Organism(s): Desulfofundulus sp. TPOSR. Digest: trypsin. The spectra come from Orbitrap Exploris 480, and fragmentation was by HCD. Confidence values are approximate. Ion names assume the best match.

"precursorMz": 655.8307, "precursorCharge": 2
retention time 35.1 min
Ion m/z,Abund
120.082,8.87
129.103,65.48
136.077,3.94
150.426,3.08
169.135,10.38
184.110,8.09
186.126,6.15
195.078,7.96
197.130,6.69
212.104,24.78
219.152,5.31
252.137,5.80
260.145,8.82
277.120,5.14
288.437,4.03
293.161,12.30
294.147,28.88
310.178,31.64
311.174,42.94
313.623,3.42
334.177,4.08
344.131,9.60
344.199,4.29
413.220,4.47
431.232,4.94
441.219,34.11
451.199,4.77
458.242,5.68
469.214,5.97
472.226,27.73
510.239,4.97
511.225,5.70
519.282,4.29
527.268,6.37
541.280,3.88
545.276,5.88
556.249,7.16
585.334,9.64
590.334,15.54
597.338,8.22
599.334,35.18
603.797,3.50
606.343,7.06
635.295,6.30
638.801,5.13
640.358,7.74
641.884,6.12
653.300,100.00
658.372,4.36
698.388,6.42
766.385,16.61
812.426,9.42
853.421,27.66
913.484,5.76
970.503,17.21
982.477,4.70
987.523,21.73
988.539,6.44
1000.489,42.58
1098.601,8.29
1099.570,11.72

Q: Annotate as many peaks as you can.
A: 310.178 (y2), 441.219 (y3), 556.249 (y4), 653.300 (y5), 766.385 (y6), 853.421 (y7), 1000.489 (y8), 212.104 (b2), 311.174 (b3), 458.242 (b4), 545.276 (b5), 635.295 (y5-H2O), 982.477 (y8-H2O), 541.280 (y9-H2O(2+)), 195.078 (b2-NH3), 293.161 (b3-H2O), 294.147 (b3-NH3), 527.268 (b5-H2O), 184.110 (a2), 169.135 (internal PV-CO), 197.130 (internal PV), 260.145 (internal MK), 334.177 (internal VFS), 344.131 (internal PDM), 344.199 (internal PVF), 431.232 (internal PVFS), 472.226 (internal PDMK), 120.082 (F immonium), 136.077 (Y immonium)

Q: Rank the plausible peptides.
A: NPVFSLPDMKY (confidence 99%)

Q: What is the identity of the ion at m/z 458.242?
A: What appears at m/z 458.242 is b4, namely the first 4 residues (NPVF), charge 1+.

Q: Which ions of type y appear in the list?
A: y2, y3, y4, y5, y6, y7 and y8.

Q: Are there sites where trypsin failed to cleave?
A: The chain stayed uncut after K10, which makes 1.

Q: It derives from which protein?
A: sulfate adenylyltransferase (SAMN02745219_03055, A0A1M6L4S9, Desulfofundulus thermosubterraneus), residues 410 to 420.